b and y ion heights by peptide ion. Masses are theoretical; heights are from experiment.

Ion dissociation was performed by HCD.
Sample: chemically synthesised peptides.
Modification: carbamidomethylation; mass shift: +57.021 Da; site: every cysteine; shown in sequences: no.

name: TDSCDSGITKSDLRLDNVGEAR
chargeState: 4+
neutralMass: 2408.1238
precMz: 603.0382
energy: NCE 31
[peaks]
mass=175.119, rel=60, id=y1
mass=217.082, rel=410, id=b2
mass=246.156, rel=260, id=y2
mass=304.114, rel=20, id=b3
mass=432.220, rel=80, id=y4
mass=491.599, rel=30, id=y13+++
mass=525.281, rel=30, id=y14+++
mass=571.817, rel=1000, id=y10++
mass=581.983, rel=30, id=y16+++
mass=610.994, rel=160, id=y17+++
mass=629.331, rel=60, id=y11++
mass=645.331, rel=110, id=y6
mass=649.336, rel=230, id=y18+++
mass=672.847, rel=310, id=y12++
mass=702.680, rel=230, id=y19+++
mass=731.690, rel=740, id=y20+++
mass=736.894, rel=180, id=y13++
mass=760.358, rel=40, id=y7
mass=770.033, rel=290, id=y21+++
mass=787.418, rel=450, id=y14++
mass=843.960, rel=60, id=y15++
mass=872.471, rel=170, id=y16++
mass=915.987, rel=180, id=y17++
mass=973.500, rel=330, id=y18++
mass=1053.516, rel=40, id=y19++

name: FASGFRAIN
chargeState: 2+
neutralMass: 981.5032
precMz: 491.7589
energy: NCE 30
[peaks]
mass=133.061, rel=160, id=y1
mass=219.113, rel=350, id=b2
mass=246.145, rel=20, id=y2
mass=306.145, rel=50, id=b3
mass=382.706, rel=20, id=y7++
mass=473.283, rel=40, id=y4
mass=620.352, rel=70, id=y5
mass=677.373, rel=170, id=y6
mass=737.373, rel=60, id=b7
mass=764.405, rel=1000, id=y7
mass=835.442, rel=270, id=y8
mass=850.457, rel=80, id=b8

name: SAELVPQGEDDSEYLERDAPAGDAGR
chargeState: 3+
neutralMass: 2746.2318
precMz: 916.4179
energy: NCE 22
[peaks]
mass=159.076, rel=11, id=b2
mass=288.119, rel=65, id=b3
mass=303.178, rel=11, id=y3
mass=401.203, rel=226, id=b4
mass=500.271, rel=269, id=b5
mass=1011.935, rel=21, id=y19++
mass=1124.491, rel=1000, id=y21++
mass=1174.025, rel=54, id=y22++
mass=1230.567, rel=11, id=y23++

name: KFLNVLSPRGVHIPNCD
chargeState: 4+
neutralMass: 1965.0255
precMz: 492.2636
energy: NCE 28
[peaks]
mass=134.045, rel=432, id=y1
mass=252.152, rel=21, id=b4++
mass=276.171, rel=32, id=b2
mass=294.075, rel=189, id=y2
mass=301.687, rel=21, id=b5++
mass=358.229, rel=21, id=b6++
mass=389.255, rel=42, id=b3
mass=450.271, rel=74, id=b8++
mass=503.298, rel=200, id=b4
mass=505.171, rel=158, id=y4
mass=520.312, rel=53, id=b14+++
mass=558.326, rel=1000, id=b15+++
mass=582.783, rel=53, id=y10++
mass=602.366, rel=568, id=b5
mass=611.670, rel=232, id=b16+++
mass=626.299, rel=253, id=y11++
mass=674.896, rel=368, id=b12++
mass=682.841, rel=116, id=y12++
mass=715.450, rel=21, id=b6
mass=731.438, rel=653, id=b13++
mass=836.986, rel=42, id=b15++

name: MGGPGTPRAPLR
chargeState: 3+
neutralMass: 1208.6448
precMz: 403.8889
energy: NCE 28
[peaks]
mass=175.119, rel=40, id=y1
mass=189.069, rel=30, id=b2
mass=355.227, rel=10, id=y6++
mass=434.262, rel=30, id=y8++
mass=482.788, rel=90, id=y9++
mass=511.299, rel=190, id=y10++
mass=539.809, rel=1000, id=y11++

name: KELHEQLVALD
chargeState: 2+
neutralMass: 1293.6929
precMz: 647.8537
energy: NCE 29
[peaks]
mass=134.045, rel=30, id=y1
mass=247.129, rel=400, id=y2
mass=318.166, rel=100, id=y3
mass=319.169, rel=10, id=b5++
mass=371.229, rel=30, id=b3
mass=383.198, rel=140, id=b6++
mass=417.234, rel=70, id=y4
mass=439.740, rel=500, id=b7++
mass=489.274, rel=560, id=b8++
mass=508.288, rel=80, id=b4
mass=524.793, rel=1000, id=b9++
mass=581.335, rel=230, id=b10++
mass=637.330, rel=60, id=b5
mass=765.389, rel=110, id=b6
mass=878.473, rel=230, id=b7
mass=924.479, rel=10, id=y8
mass=977.541, rel=350, id=b8
mass=1048.579, rel=530, id=b9
mass=1161.663, rel=10, id=b10

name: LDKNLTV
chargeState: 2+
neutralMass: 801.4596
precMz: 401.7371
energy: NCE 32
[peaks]
mass=118.086, rel=1000, id=y1
mass=219.134, rel=600, id=y2
mass=229.118, rel=230, id=b2
mass=292.674, rel=20, id=b5++
mass=343.198, rel=40, id=b6++
mass=357.213, rel=150, id=b3
mass=446.261, rel=30, id=y4
mass=471.256, rel=980, id=b4
mass=574.356, rel=380, id=y5
mass=584.340, rel=430, id=b5
mass=685.388, rel=150, id=b6
mass=689.383, rel=560, id=y6

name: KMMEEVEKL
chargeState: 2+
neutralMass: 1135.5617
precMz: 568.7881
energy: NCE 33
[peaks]
mass=132.102, rel=227, id=y1
mass=260.143, rel=182, id=b2
mass=260.197, rel=1000, id=y2
mass=389.239, rel=318, id=y3
mass=391.183, rel=182, id=b3
mass=488.308, rel=182, id=y4
mass=520.226, rel=136, id=b4
mass=649.268, rel=500, id=b5
mass=746.393, rel=318, id=y6
mass=748.337, rel=728, id=b6
mass=1005.474, rel=182, id=b8
mass=1008.474, rel=1000, id=y8

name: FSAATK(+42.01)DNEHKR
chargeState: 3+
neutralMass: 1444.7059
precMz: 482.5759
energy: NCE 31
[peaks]
mass=175.119, rel=280, id=y1
mass=235.108, rel=250, id=b2
mass=303.214, rel=190, id=y2
mass=306.145, rel=10, id=b3
mass=342.183, rel=40, id=y5++
mass=399.696, rel=40, id=y6++
mass=440.273, rel=190, id=y3
mass=484.749, rel=290, id=y7++
mass=535.273, rel=810, id=y8++
mass=569.315, rel=80, id=y4
mass=570.791, rel=780, id=y9++
mass=606.310, rel=1000, id=y10++
mass=649.826, rel=870, id=y11++
mass=683.358, rel=270, id=y5
mass=798.385, rel=470, id=y6
mass=968.491, rel=240, id=y7
mass=1069.538, rel=170, id=y8
mass=1140.576, rel=50, id=y9